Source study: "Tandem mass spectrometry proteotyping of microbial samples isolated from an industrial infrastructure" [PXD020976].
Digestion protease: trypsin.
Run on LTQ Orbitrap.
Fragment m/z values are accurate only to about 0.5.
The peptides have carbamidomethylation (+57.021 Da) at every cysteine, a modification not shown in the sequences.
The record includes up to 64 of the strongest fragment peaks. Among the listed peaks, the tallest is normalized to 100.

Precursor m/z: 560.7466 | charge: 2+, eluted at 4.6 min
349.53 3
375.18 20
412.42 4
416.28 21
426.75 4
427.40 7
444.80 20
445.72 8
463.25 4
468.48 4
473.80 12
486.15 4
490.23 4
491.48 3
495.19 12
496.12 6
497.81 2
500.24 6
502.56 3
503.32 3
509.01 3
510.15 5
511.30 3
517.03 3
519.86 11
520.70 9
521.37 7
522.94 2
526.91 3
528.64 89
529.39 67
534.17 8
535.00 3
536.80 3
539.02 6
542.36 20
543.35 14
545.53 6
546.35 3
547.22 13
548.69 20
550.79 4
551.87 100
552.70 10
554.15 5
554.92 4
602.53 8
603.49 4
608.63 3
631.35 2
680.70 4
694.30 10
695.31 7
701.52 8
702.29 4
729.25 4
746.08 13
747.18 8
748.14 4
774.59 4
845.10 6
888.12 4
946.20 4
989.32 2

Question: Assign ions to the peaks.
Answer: 375.18 -> y3 +VTR | 490.23 -> y4 +D | 547.22 -> y5 +G | 694.30 -> y6 +M(+15.99) | 416.28 -> y7++ +H | 444.80 -> y8++ +G | 989.32 -> y9 +T | 495.19 -> y9++ | 746.08 -> b7 | 473.80 -> b9++ +VT | 551.87 -> parent-H2O++ | 747.18 -> b7 13C

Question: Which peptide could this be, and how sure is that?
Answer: MTGHM(+15.99)GDVTR
Conf.: high
Next best: -

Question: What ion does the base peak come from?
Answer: The peak at m/z 551.87 is parent-H2O++: the whole peptide after loss of water.

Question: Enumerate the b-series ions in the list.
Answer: b7 and b9.